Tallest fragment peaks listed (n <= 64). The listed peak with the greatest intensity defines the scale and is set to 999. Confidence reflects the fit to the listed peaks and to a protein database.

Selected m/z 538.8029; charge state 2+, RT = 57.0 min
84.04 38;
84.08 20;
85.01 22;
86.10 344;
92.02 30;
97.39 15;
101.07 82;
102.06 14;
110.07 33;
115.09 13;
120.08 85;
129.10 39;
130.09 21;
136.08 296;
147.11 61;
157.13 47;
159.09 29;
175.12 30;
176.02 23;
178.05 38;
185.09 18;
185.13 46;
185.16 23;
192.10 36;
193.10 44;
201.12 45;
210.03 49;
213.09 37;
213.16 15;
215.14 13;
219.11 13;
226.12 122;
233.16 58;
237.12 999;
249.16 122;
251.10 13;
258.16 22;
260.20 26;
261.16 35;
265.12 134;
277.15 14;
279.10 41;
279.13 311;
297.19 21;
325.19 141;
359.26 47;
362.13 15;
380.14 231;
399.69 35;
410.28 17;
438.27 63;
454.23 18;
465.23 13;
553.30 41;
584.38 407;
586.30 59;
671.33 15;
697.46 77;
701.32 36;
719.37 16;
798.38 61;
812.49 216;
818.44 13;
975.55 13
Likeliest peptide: TYDIPQVLK (99%)
PTMs: none; Calculated monoisotopic mass: 1075.5914 Da; Bonds covered: 7 of 8; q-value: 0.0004; Protein: Lipoxygenase (PLOB_00042048, A0ABN8PFT6); Organism: Porites lobata; Order taken from the database: P5-Q6
Assignments: y1 = 147.11, y2 = 260.20, y3 = 359.26, y5 = 584.38, y6 = 697.46, y7 = 812.49, y8 = 975.55, b2 = 265.12, b3 = 380.14, y1-H2O = 129.10, y1-NH3 = 130.09, b3-H2O = 362.13, a2 = 237.12, VL-CO internal = 185.16, VL internal = 213.16, PQ internal = 226.12, YD-CO internal = 251.10, YD internal = 279.10, PQV internal = 325.19, IPQV internal = 438.27, DIPQ internal = 454.23, Imm-Q-NH3 = 84.04, Imm-K-NH3 = 84.08, Imm-L/I = 86.10, Imm-Q = 101.07, Imm-Y = 136.08

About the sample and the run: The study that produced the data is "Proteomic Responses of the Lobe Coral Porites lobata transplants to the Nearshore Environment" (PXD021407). The biological material was derived from Porites lobata. Reciprocal transplant experiment with lobe coral colonies from a polluted nearshore site and a less polluted offshore site, testing whether the populations are locally adapted. Fragments of three colonies per population were back- or cross-transplanted for 30 days (4 origin-by-site treatments) and the coral host proteome was compared. Sample conditions: material: coral fragment; extract: host S9 post-mitochondrial protein fraction, tryptic digest. Peptides were generated by digestion with trypsin. MS2 spectra: HCD, acquired on Q Exactive.